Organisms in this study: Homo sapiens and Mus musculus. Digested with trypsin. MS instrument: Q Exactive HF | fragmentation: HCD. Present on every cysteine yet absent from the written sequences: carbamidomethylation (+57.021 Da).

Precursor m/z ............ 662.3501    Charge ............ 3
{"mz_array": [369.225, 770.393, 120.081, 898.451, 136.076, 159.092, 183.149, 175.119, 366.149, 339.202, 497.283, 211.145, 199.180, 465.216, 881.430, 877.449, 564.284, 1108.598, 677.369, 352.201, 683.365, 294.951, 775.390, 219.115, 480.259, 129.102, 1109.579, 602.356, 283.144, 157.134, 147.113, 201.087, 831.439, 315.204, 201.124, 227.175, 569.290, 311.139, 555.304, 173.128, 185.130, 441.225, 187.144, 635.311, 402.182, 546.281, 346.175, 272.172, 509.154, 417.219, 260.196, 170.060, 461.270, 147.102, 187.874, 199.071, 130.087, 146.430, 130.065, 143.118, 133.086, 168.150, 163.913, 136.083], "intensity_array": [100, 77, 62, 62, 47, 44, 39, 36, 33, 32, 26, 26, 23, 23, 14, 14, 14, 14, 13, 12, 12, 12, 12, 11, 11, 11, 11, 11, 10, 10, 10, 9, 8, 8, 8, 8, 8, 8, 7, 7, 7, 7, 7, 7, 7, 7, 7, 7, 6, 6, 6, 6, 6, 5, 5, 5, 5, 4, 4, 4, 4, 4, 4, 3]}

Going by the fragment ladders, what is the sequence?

The neutral mass is 1984.028 Da for the 3+ precursor at m/z 662.3501.

The y series is read from the C-terminus and starts from water plus a proton (19.018):
y1 175.119: +156.101 = R
y2 272.172: +97.053 = P
y3 369.225: +97.053 = P
y4 497.283: +128.058 = Q
y5 683.365: +186.082 = W
y6 770.393: +87.028 = S
y7 898.451: +128.058 = Q
y9 1108.598: +210.147 = a gap (could be L/I + P, in either order)
From the last y ion up to MH+: 876.44 = a gap that this step does not resolve

b ladder (N-terminus first), start = proton (1.007):
b2 219.115: +218.108 = a gap (could be A + F, in either order)
b3 366.149: +147.034 = M(+15.99)
b4 465.216: +99.067 = V
b5 564.284: +99.068 = V
b6 677.369: +113.085 = L/I
b8 877.449: +200.080 = a gap (could be A + E, in either order)

Combined: [gap 218.108]M(ox)VVL[gap 200.080][gap 210.147]QSWQPPR. These steps give only the mass of each gap. I and L are not distinguished.

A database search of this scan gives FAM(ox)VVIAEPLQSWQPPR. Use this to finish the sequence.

218.108: FA, 218.106 by calculation
200.080: AE, 200.080 by calculation
210.147: PL, 210.137 by calculation
The peptide's calculated mass is 1984.024 Da.

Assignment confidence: firm
Fragment matches: {"175.12": "y1", "272.17": "y2", "369.23": "y3", "497.28": "y4", "683.37": "y5", "770.39": "y6", "898.45": "y7", "1108.60": "y9", "219.12": "b2", "366.15": "b3", "465.22": "b4", "564.28": "b5", "677.37": "b6", "877.45": "b8", "352.20": "y3-NH3", "480.26": "y4-NH3", "881.43": "y7-NH3", "157.13": "internal IA-CO", "183.15": "internal PL-CO", "185.13": "internal IA", "201.09": "internal AE", "211.15": "internal PL", "339.20": "internal PLQ", "417.22": "internal AM(ox)VV", "120.08": "F immonium", "159.09": "W immonium"}